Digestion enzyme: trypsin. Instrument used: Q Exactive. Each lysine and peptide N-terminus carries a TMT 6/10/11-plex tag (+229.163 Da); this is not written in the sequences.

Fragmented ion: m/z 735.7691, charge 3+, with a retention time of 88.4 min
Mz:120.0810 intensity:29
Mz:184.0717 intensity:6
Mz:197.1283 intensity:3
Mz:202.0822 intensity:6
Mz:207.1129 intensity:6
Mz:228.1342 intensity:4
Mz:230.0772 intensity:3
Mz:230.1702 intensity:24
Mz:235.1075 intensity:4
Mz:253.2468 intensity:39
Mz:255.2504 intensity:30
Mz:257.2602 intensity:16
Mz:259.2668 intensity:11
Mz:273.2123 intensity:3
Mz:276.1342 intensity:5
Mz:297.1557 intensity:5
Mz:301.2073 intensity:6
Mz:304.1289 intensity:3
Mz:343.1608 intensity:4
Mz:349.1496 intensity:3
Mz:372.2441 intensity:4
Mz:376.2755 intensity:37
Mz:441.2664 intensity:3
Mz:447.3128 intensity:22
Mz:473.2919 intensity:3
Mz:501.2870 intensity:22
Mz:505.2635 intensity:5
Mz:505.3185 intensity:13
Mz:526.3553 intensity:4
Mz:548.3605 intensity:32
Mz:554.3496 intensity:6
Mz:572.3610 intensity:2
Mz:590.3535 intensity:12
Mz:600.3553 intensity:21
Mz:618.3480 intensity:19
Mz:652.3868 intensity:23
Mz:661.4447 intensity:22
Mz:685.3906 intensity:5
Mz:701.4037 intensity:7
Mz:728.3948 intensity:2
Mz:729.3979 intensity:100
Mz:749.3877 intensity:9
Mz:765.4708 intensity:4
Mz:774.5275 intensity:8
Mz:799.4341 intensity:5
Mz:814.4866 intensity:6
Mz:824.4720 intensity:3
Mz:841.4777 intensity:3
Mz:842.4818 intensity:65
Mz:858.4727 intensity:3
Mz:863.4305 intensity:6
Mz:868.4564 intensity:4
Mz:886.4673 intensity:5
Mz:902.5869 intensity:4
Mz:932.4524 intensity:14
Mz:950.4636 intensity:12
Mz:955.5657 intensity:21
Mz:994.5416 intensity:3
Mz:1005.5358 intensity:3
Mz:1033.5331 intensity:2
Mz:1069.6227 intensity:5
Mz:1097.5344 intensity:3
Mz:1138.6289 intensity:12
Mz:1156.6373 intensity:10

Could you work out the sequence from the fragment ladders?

At charge 3+, a precursor m/z of 735.7691 gives a neutral mass of 2204.285 Da.

The y ions, taken from the C-terminus, build up from water plus a proton (19.018):
y1 376.2755: +357.2577 = K(+229.16)
y2 447.3128: +71.0373 = A
y3 548.3605: +101.0477 = T
y4 661.4447: +113.0842 = L/I
y5 774.5275: +113.0828 = L/I
y6 902.5869: +128.0594 = Q
The gap from the last y ion to the whole peptide (MH+) is 1302.71, which corresponds to a gap, not read here

Series: b; read from: N-terminus; start: a proton (1.007):
b1 301.2073: +300.2000 = A with the terminal +229.16
b2 372.2441: +71.0368 = A
b3 501.2870: +129.0429 = E
b4 600.3553: +99.0683 = V
b5 729.3979: +129.0426 = E
b6 842.4818: +113.0839 = L/I
b7 955.5657: +113.0839 = L/I
b9 1156.6373: +201.0716 = a gap (could be N + S, in either order)

Given the precursor mass, the b ion at 1156.6373 and the y ion at 902.5869 break bonds that are 147.08 apart: F

Sequence with mass gaps: AAEVELL[201.0716]FQLLTAK. Read L as L or I.

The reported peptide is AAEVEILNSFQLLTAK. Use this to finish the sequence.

201.0716 = NS (calculated 201.075)
Total: 2204.282 Da calculated, 2204.285 Da from the precursor.

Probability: 0.99
Assignments: imm(F) 120.0810; internal-NS-H2O 184.0717; internal-NS 202.0822; internal-SF-CO 207.1129; internal-LN 228.1342; intact tag 230.1702; internal-SF 235.1075; a1+ 273.2123; internal-FQ 276.1342; b1+ 301.2073; internal-NSF 349.1496; b2+ 372.2441; y1+ 376.2755; y2+ 447.3128; a3+ 473.2919; b3+ 501.2870; y3+ 548.3605; a4+ 572.3610; b4+ 600.3553; y4+ 661.4447; a5+ 701.4037; b5+ 729.3979; y5+ 774.5275; a6+ 814.4866; b6-H2O+ 824.4720; b6+ 842.4818; y6+ 902.5869; b7+ 955.5657; b9-H2O+ 1138.6289; b9+ 1156.6373